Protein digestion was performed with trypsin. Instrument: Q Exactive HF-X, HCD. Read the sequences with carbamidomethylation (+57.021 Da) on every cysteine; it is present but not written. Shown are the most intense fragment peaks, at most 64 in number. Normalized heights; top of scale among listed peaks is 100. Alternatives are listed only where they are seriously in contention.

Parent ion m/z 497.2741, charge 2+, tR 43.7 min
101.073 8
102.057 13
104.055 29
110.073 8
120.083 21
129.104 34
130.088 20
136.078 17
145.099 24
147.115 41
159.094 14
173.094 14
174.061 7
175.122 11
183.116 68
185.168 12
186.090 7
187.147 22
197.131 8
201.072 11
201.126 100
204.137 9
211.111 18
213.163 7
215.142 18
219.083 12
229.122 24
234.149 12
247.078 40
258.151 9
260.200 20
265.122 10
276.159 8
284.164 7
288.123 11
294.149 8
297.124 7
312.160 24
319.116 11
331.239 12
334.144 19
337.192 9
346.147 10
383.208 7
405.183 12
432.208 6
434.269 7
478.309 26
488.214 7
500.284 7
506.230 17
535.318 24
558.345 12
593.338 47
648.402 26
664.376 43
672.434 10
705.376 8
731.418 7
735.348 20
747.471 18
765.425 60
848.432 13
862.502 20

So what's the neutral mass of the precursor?
The value is 992.534 Da, the product of (m/z − 1.00728) and 2.

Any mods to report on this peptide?
No, there is none to report.

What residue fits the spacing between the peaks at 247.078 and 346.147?
It works out to 99.069, which fits valine (V) (residue mass 99.068).

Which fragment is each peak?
[(104.06, "imm M"), (129.10, "y1-H2O"), (130.09, "y1-NH3"), (147.12, "y1"), (219.08, "a2"), (234.15, "y2"), (247.08, "b2"), (346.15, "b3"), (434.27, "y4"), (535.32, "y5"), (648.40, "y6"), (747.47, "y7"), (862.50, "y8")]

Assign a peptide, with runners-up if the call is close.
#1 MDVITSISK | 99%
Probable second peptide in the scan: EVTADFAIK (2+), giving b2 229.12, y2 260.20, y3 331.24, y4 478.31, y5 593.34, y6 664.38, y7 765.43